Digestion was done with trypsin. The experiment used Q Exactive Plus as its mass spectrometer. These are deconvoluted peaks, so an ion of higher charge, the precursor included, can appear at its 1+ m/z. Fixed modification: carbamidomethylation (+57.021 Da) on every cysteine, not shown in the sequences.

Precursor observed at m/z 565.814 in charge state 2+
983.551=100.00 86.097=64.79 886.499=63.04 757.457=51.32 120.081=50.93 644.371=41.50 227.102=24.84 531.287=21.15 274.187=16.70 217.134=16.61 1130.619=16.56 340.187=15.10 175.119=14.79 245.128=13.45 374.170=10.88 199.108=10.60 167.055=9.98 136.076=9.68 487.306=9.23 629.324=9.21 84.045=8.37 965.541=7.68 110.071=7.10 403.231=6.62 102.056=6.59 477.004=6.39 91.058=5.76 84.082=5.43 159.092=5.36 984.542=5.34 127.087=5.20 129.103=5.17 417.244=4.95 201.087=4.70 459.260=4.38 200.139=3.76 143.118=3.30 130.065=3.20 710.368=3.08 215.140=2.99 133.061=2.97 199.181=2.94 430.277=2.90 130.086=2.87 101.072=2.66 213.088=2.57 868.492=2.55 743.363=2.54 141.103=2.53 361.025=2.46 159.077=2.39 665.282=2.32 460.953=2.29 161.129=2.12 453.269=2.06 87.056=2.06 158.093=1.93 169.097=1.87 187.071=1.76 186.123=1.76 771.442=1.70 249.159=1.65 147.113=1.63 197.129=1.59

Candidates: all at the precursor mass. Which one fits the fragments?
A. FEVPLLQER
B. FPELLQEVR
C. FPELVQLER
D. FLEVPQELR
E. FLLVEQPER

FPELLQEVR, option B. The b and y ion matches total 2 for A, 10 for B, 8 for C, 3 for D and 2 for E.

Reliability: confident
Matched peaks: y8 983.551, L/I immonium 86.097, y7 886.499, y6 757.457, F immonium 120.081, y5 644.371, int. PE 227.102, y4 531.287, y2 274.187, a2 217.134, p 1130.619, int. PEL 340.187, y1 175.119, b2 245.128, b3 374.170, int. PE-CO 199.108, E-H2O immonium 84.045, y8-H2O 965.541, y3 403.231, E immonium 102.056, int. PELLQE 710.368, Q immonium 101.072, y7-H2O 868.492, int. PELL 453.269, y1-NH3 158.093